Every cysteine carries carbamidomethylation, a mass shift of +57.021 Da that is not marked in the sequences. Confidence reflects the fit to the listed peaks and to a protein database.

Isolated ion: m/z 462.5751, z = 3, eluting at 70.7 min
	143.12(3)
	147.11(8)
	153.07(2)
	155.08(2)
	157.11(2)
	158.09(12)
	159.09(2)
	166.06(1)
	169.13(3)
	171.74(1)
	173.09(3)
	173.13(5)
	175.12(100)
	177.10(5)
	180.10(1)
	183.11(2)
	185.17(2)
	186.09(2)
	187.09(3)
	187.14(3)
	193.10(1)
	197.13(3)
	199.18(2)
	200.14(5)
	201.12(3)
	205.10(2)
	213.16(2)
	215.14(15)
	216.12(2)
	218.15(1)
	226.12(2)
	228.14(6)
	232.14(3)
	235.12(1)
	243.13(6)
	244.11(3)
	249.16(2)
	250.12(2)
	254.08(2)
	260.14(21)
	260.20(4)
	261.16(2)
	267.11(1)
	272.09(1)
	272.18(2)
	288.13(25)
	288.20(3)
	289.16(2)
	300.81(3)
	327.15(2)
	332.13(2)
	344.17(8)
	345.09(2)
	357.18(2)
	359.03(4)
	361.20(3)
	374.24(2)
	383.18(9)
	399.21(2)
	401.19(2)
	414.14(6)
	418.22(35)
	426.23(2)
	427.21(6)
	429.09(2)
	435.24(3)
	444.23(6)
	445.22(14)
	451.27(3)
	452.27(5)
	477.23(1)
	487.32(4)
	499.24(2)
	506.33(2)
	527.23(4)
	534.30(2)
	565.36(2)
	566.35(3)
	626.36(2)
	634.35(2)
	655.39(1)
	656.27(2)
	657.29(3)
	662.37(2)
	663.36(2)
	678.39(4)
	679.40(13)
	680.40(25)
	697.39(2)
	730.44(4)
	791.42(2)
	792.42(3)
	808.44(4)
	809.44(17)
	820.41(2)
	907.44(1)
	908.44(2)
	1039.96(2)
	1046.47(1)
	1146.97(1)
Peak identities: 147.11 y1; 260.20 y2; 267.11 b2; 374.24 y3; 414.14 b3; 487.32 y4; 527.23 b4; 656.27 b5; 730.44 y7
Possible peptides:
1. HEM(+15.99)IESGVINLK [favoured]

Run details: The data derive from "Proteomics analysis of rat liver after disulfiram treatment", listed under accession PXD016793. organism=Rattus norvegicus. Sample conditions: strain: Sprague-Dawley; material: liver; treatment: disulfiram; dose: 100 mg/kg body weight; medium: standard diet; time: 12 weeks. Proteins were cut into peptides with trypsin. Fragment spectra were generated by HCD and measured on Q Exactive.